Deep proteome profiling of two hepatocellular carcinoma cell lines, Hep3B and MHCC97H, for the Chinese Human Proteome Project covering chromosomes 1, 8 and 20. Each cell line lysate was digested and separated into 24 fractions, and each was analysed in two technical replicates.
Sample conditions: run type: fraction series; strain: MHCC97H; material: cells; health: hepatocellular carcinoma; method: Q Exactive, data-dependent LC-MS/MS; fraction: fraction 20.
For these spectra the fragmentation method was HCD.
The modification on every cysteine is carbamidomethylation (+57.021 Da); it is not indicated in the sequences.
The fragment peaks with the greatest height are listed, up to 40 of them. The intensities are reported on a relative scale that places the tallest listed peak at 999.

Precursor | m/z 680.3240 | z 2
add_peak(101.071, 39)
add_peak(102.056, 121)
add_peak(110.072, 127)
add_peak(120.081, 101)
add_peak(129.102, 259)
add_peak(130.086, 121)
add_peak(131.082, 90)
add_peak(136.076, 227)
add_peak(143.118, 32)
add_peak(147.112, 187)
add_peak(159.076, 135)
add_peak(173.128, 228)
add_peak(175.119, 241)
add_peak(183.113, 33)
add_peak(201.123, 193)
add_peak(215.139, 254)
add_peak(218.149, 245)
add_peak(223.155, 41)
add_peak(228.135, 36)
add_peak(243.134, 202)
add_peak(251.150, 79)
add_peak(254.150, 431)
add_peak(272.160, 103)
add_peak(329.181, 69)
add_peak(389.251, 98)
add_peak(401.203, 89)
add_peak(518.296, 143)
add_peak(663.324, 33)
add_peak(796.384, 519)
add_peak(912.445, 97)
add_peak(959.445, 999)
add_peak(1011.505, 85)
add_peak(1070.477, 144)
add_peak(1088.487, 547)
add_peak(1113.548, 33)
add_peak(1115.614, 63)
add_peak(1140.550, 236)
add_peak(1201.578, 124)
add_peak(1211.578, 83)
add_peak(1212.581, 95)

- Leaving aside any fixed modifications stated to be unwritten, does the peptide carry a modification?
  No, none to report.

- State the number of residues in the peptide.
  Number of residues: 11.

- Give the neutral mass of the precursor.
  Applying (m/z − 1.00728) × 2 yields 1358.633 Da.

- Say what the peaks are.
  y1+ +R 175.12, y3+ +TI 389.25, y4+ +E 518.30, y6+ +DY 796.38, y7+ +Y 959.45, y8+ +E 1088.49, y9+ +L 1201.58, b2+ +AS 159.08, b3+ +L 272.16, b4+ +E 401.20, y8-H2O+ 1070.48, b3-H2O+ 254.15, a2+ 131.08, internal SL-CO 173.13, internal SL-H2O 183.11, internal SL 201.12, internal TI 215.14, internal LE 243.13, imm. E 102.06, imm. Y 136.08

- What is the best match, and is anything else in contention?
  ASLEYDYETIR (confidence 0.99)

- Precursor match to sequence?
  Error -1.4 ppm vs. calculated m/z 680.3250.